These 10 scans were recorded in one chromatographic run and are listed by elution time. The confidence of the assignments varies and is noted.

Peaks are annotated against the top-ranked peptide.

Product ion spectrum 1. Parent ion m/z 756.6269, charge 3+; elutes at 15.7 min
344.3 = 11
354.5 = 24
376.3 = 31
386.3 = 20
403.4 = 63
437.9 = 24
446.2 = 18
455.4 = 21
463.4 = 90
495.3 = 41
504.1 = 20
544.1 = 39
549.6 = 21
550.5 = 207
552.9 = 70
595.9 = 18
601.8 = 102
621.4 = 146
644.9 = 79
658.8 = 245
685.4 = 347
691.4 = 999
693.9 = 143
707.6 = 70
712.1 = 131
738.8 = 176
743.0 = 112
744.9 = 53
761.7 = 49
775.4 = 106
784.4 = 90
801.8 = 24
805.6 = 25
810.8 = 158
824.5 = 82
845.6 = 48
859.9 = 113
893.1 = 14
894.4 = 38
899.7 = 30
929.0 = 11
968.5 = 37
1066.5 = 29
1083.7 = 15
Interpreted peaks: no assignments
Potential peptides: unidentified

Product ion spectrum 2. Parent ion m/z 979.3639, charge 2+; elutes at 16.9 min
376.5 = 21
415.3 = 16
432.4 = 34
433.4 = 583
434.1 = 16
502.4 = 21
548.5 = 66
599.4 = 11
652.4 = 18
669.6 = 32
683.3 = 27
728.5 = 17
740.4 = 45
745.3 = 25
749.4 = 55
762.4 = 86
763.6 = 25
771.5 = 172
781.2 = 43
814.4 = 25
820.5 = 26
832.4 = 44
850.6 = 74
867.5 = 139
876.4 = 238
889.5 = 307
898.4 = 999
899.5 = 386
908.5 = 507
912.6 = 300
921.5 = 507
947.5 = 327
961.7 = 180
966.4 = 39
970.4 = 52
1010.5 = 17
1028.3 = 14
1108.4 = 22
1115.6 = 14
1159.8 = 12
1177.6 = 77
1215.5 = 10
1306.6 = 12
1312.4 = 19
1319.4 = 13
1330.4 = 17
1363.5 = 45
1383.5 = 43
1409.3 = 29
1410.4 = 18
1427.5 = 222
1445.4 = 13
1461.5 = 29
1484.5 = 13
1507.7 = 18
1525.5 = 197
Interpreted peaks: no assignments
Potential peptides: no confident match

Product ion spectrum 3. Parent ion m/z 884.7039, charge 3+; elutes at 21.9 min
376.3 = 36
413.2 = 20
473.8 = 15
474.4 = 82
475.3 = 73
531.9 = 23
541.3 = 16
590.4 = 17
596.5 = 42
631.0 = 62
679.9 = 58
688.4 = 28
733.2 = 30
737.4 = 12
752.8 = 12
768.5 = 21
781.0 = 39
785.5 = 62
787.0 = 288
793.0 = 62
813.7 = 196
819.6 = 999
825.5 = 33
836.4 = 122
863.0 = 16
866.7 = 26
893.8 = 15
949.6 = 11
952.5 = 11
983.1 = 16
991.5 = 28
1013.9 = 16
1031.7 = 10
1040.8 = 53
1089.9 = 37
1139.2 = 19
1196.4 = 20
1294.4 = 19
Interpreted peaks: y(7) 836.4; y(10) +NVM[Oxidation] 1196.4; b(10)-H3PO4 2+ 679.9
Potential peptides: {"[TMT6plex]-GFPY[Phospho]GHLHAS[Phospho]NVM[Oxidation]LDGDTC[Carbamidomethyl]R": "about even", "[TMT6plex]-GFPY[Phospho]GHLHASNVM[Oxidation]LDGDT[Phospho]C[Carbamidomethyl]R": "less likely"}

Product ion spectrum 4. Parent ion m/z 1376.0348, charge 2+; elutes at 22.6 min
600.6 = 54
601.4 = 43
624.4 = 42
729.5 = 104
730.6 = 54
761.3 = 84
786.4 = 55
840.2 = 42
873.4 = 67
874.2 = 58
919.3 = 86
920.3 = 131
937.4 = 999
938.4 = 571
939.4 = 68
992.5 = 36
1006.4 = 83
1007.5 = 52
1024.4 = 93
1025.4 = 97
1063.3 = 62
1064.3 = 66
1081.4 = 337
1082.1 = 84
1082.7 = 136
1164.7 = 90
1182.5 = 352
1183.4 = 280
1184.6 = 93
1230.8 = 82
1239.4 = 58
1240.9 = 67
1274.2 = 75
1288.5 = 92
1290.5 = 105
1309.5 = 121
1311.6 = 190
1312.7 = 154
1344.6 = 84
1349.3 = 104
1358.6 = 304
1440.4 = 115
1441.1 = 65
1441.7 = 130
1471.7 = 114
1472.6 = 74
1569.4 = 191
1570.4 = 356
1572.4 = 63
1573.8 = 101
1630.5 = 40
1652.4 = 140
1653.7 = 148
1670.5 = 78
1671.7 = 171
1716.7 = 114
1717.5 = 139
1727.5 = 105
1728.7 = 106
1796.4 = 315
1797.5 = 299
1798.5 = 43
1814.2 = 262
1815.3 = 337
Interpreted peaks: y(4) 600.6; y(14) 1815.3; b(9) 1471.7; y(10)-H3PO4 1182.5; b(10)-NH3 1569.4; y(10)-H3PO4 isotope 1183.4; b(9) isotope 1472.6
Potential peptides: {"[TMT6plex]-GGY[Phospho]WYNC[Carbamidomethyl]C[Carbamidomethyl]TDS[Phospho]NLNGVYYR": "less likely", "[TMT6plex]-GGYWY[Phospho]NC[Carbamidomethyl]C[Carbamidomethyl]TDS[Phospho]NLNGVYYR": "less likely", "[TMT6plex]-GGYWYNC[Carbamidomethyl]C[Carbamidomethyl]T[Phospho]DS[Phospho]NLNGVYYR": "less likely"}

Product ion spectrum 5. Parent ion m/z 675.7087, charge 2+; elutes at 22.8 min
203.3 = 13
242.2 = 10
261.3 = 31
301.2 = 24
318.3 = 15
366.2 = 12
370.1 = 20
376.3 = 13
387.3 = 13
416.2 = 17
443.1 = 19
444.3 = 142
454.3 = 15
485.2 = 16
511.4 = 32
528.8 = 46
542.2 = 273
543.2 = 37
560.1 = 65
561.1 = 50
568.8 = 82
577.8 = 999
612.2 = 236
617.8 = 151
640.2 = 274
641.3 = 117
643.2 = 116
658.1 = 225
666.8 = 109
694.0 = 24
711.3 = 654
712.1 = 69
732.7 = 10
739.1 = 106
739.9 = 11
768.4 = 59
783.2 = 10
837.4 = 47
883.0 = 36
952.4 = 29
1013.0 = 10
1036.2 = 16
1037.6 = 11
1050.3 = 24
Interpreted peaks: no assignments
Potential peptides: no peptide assigned

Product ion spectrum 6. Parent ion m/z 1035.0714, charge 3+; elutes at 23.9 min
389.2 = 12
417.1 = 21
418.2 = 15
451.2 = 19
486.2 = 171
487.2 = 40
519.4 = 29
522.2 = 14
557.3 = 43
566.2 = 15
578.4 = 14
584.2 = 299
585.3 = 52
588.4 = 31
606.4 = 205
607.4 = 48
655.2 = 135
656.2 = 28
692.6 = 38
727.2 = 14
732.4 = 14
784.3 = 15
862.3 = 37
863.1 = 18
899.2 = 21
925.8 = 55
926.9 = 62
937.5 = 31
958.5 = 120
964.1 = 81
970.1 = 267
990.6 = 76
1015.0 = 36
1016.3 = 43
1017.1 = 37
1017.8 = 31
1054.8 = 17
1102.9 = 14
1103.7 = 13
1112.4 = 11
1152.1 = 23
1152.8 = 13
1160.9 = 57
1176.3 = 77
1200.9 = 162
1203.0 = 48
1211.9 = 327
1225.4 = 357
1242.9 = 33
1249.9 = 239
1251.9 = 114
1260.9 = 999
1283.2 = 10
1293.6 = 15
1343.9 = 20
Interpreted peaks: y(5) 606.4; y(15) 2+ 926.9; b(19) 2+ 1249.9; y(5)-H2O 588.4; y(17)-H3PO4 2+ 964.1; b(19)-H3PO4 2+ 1200.9; y(5) isotope 607.4
Potential peptides: {"[TMT6plex]-DSEEM[Oxidation]EIDGDPFS[Phospho]AFGFS[Phospho]MNGYPR": "less likely", "[TMT6plex]-DS[Phospho]EEM[Oxidation]EIDGDPFS[Phospho]AFGFSMNGYPR": "less likely", "[TMT6plex]-DS[Phospho]EEM[Oxidation]EIDGDPFSAFGFS[Phospho]MNGYPR": "less likely"}

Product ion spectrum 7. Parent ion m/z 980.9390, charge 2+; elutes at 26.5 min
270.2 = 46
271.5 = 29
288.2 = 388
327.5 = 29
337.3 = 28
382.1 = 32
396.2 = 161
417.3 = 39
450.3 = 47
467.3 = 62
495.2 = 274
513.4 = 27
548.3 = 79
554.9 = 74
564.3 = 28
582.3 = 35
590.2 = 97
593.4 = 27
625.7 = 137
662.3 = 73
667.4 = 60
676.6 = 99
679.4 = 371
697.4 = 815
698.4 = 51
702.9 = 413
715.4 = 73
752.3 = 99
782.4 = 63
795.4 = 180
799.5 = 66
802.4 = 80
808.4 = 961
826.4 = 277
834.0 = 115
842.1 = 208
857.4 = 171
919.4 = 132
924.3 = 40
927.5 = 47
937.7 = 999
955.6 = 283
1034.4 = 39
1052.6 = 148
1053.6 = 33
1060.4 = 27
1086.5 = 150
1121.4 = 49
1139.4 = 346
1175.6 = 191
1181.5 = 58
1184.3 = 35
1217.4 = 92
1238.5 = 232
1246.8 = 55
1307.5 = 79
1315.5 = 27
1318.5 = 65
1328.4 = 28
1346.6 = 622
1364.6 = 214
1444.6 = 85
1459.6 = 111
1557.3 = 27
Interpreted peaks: no assignments
Potential peptides: no peptide assigned

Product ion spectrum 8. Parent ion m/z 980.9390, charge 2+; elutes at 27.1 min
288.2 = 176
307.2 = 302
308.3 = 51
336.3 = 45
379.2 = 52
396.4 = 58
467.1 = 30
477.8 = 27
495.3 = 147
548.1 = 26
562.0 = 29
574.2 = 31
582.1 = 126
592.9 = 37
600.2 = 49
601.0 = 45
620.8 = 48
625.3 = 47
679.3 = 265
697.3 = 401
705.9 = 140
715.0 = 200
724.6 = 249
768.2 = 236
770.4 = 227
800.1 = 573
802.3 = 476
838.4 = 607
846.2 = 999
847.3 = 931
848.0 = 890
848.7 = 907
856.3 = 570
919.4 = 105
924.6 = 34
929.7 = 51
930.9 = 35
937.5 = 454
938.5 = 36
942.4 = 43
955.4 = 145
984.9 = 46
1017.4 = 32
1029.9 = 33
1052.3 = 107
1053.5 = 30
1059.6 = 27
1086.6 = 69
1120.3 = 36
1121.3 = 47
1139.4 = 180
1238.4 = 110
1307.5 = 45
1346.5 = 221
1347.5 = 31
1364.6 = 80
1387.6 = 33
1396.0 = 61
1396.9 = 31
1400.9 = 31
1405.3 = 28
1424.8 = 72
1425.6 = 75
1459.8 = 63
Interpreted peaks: no assignments
Potential peptides: no peptide assigned

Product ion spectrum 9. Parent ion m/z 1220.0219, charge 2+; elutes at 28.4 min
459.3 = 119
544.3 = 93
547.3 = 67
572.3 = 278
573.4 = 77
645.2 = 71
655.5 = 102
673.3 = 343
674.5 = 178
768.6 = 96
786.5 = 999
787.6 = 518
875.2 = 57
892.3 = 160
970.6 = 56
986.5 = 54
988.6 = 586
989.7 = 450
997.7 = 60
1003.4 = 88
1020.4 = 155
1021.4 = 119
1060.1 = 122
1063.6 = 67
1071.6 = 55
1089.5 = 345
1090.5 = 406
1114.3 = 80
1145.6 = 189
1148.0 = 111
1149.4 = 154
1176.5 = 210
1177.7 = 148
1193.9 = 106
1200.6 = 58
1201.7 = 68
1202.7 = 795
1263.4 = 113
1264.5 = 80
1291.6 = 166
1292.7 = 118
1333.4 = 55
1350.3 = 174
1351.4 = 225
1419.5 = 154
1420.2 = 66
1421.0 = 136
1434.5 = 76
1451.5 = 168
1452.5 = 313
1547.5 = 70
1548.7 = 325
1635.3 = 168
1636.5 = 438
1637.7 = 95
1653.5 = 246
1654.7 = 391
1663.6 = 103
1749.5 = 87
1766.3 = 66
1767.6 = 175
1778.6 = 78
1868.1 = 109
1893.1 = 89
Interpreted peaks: y(3) +RQR 459.3; y(5) +GE 645.2; y(9) 1089.5; y(10) +S 1176.5; y(12) +EN 1419.5; y(13) +E 1548.7; b(6) 1020.4; b(7) +E 1149.4; b(8) +N 1263.4; y(9)-H2O 1071.6; b(9)-NH3 1333.4; b(6) isotope 1021.4; b(8) isotope 1264.5
Potential peptides: {"[TMT6plex]-AIS[Phospho]ET[Phospho]EENSDELSGERQR": "less likely"}

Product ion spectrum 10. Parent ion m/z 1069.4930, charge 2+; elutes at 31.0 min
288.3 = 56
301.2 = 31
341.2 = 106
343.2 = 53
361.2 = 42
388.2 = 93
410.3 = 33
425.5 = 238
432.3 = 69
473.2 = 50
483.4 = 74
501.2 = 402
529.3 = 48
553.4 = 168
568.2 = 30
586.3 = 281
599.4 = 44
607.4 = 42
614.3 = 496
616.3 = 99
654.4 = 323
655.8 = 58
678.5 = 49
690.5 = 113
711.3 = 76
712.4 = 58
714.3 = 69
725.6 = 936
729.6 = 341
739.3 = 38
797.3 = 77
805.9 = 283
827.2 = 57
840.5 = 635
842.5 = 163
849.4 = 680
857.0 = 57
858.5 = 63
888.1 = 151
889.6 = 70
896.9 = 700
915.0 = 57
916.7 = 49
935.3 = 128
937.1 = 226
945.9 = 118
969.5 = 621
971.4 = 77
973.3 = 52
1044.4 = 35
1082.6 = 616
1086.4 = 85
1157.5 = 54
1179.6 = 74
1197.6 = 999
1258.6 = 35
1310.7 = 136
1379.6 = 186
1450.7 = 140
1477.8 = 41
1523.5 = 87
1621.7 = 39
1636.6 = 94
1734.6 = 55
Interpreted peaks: no assignments
Potential peptides: no reliable match

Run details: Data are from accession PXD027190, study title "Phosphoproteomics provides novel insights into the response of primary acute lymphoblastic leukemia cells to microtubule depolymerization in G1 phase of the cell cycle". Sampled organism(s): Homo sapiens. Conditions of this sample: strain: ALL-5 primary acute lymphoblastic leukemia cells; material: cells (G1 phase, elutriated); health: acute lymphoblastic leukemia; medium: Iscove's Modified Dulbecco's Medium with supplements; extract: phosphopeptide enriched (TiO2 and Fe-NTA). Proteins were proteolysed with trypsin. The instrument was Orbitrap Fusion Lumos. Fragment masses are of low resolution, good to about 0.5 m/z.